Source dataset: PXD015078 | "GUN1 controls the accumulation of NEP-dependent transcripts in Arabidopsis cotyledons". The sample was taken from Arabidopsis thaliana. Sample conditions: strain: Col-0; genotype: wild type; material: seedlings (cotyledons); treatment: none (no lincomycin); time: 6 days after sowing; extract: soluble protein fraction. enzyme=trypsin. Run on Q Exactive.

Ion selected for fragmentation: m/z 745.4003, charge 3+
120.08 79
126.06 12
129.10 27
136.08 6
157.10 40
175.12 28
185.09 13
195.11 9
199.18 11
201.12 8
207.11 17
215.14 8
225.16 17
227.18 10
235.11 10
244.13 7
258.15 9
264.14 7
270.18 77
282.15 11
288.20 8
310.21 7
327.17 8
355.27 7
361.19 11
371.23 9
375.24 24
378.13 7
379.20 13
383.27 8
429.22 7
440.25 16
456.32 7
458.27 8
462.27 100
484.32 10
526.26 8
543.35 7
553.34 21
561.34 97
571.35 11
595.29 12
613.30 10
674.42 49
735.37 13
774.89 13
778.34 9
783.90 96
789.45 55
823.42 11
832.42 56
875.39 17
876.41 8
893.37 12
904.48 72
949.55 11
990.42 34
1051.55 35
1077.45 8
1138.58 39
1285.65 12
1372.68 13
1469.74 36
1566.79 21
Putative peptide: GVLLTSPPPSFSFDDLVSSLR (0.99)
Formula: C102H160N24O32 | Calculated monoisotopic mass: 2233.1630 Da | Matched intensity: 84% | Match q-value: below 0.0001
Fragment ions:
mz,ion
175.12,y1 +R
288.20,y2 +L
375.24,y3 +S
462.27,y4 +S
561.34,y5 +V
674.42,y6 +L
789.45,y7 +D
904.48,y8 +D
1051.55,y9 +F
1138.58,y10 +S
1285.65,y11 +F
1372.68,y12 +S
1469.74,y13 +P
735.37,y13++
1566.79,y14 +P
783.90,y14++
832.42,y15++ +P
157.10,b2 +GV
270.18,b3 +L
383.27,b4 +L
484.32,b5 +T
571.35,b6 +S
774.89,y14-H2O++
823.42,y15-H2O++
553.34,b6-H2O
129.10,a2
355.27,a4
456.32,a5
543.35,a6
185.09,SP internal
195.11,PP internal
199.18,LL-CO internal
201.12,SL internal
207.11,SF-CO internal
215.14,LT internal
227.18,LL internal
235.11,SF internal
264.14,SPP-H2O internal
282.15,SPP internal
378.13,FDD internal
379.20,SPPP internal
429.22,PPSF internal
613.30,PPPSFS internal
120.08,F immonium